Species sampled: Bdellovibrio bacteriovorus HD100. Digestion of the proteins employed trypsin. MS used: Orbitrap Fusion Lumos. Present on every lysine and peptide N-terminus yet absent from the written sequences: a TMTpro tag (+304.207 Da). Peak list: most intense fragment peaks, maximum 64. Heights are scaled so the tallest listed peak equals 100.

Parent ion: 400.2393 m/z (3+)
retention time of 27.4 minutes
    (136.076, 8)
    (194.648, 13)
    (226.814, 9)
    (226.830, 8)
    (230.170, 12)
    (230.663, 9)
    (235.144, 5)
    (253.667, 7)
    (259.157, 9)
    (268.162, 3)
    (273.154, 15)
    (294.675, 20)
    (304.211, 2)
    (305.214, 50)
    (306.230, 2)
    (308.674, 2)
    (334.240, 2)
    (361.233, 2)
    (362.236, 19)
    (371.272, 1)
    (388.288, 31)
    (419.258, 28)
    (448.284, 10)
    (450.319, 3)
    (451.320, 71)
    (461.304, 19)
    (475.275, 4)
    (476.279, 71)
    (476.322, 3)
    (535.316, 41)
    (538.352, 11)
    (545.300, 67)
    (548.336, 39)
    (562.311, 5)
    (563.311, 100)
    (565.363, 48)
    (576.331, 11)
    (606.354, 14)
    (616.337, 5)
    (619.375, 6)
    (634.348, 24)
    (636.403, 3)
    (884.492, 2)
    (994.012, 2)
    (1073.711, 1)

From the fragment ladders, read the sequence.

The precursor ion at m/z 400.2393 carries charge 3+, so its neutral mass is 1197.696 Da.

We read the y series from the C-terminus, starting from water plus a proton (19.018):
y1 451.320: +432.302 = K(+304.21)
y2 565.363: +114.043 = N
y3 636.403: +71.040 = A
How far from the last y ion to MH+? 562.30 = tentatively E + E, after taking off the terminal +304.21

b ladder from the N-terminus, baseline proton = 1.007:
b1 362.236: +361.229 = G with the terminal +304.21
b2 419.258: +57.022 = G
b3 476.279: +57.021 = G
b4 563.311: +87.032 = S
b5 634.348: +71.037 = A
Last b ion to whole peptide (MH+, less water): 546.34 = a gap (could be K(+304.21) + N, in either order)

Matched peptide: GGGSANK. Calculated mass: 1197.696 Da.

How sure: secure
Annotated peaks: 305.214 is tag ion; 334.240 is a1; 362.236 is b1; 419.258 is b2; 448.284 is a3; 451.320 is y1; 476.279 is b3; 535.316 is a4; 545.300 is b4-H2O; 548.336 is y2-NH3; 563.311 is b4; 565.363 is y2; 606.354 is a5; 616.337 is b5-H2O; 619.375 is y3-NH3; 634.348 is b5; 636.403 is y3